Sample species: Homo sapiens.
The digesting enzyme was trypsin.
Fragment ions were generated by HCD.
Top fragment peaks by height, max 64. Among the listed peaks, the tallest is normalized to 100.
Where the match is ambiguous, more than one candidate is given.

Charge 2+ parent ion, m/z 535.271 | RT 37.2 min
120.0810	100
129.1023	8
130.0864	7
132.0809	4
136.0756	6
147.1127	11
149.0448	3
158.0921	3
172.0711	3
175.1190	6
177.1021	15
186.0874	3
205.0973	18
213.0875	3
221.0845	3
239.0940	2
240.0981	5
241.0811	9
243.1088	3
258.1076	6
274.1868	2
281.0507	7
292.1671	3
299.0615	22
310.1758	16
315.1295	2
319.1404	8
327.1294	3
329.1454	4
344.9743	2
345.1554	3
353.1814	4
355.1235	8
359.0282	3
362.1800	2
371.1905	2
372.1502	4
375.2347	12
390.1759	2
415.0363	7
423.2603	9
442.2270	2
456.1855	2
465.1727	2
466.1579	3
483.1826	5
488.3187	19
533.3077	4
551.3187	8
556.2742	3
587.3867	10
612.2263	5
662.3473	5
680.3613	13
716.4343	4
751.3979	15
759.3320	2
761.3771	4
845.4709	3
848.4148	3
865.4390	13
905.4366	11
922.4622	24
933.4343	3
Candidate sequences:
- FGNAEQLYK 0.99
Calculated monoisotopic mass: 1068.5240 Da
Share of listed intensity explained: 68%
From protein: Nephrocystin-3 (NPHP3, Q7Z494)
Protein positions: 1001-1009
Order not fixed by the main ion series: none
Marked peaks:
ion	m/z
y1	147.1127
y2	310.1758
y3	423.2603
y4	551.3187
y5	680.3613
y6	751.3979
y7	865.4390
y8	922.4622
b2	205.0973
b3	319.1404
b4	390.1759
y1-H2O	129.1023
y1-NH3	130.0864
y2-H2O	292.1671
y4-H2O	533.3077
y5-H2O	662.3473
y7-NH3	848.4148
y8-NH3	905.4366
a2	177.1021
a4	362.1800
int NA-CO	158.0921
int GN	172.0711
int NA	186.0874
int EQ-H2O	240.0981
int GNA	243.1088
int EQ	258.1076
int NAE	315.1295
int AEQ	329.1454
int EQL-H2O	353.1814
int EQL	371.1905
int GNAE	372.1502
int AEQL	442.2270
immonium F	120.0810
immonium Y	136.0756